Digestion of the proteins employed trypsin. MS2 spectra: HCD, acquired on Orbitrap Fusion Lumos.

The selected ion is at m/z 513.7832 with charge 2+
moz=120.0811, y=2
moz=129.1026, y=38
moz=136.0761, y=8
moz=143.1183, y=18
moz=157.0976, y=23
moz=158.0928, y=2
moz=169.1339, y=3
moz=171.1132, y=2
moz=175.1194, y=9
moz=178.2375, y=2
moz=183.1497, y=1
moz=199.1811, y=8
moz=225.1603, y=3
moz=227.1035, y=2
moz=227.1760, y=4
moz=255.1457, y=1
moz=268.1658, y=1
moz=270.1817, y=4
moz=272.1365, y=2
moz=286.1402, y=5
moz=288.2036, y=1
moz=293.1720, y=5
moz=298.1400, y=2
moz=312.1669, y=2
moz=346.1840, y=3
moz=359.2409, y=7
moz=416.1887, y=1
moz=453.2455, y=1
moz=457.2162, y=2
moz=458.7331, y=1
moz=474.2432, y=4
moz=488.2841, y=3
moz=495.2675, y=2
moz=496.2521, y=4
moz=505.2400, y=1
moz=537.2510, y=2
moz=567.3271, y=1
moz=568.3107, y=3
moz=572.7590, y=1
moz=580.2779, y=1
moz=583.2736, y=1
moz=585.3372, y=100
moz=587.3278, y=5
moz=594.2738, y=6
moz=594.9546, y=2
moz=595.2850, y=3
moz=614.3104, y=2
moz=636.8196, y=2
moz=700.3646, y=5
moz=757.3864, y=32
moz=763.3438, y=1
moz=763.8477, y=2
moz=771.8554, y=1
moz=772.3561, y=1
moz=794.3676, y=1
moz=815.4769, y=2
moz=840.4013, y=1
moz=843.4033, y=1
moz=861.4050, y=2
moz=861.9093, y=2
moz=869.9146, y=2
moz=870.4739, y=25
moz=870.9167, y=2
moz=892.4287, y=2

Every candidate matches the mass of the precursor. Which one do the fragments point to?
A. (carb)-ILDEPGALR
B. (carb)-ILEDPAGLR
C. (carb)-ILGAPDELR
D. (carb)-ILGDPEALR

D, which is (carb)-ILGDPEALR.

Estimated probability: 90%
Assigned peaks: 129.1026 a1, 143.1183 int. LG-CO, 157.0976 b1, 158.0928 y1-NH3, 171.1132 int. LG, 175.1194 y1, 227.1035 int. PE, 270.1817 b2, 286.1402 int. LGD, 288.2036 y2, 293.1720 y5 2+, 298.1400 int. PEA, 359.2409 y3, 488.2841 y4, 567.3271 y5-H2O, 568.3107 y5-NH3, 585.3372 y5, 700.3646 y6, 757.3864 y7, 870.4739 y8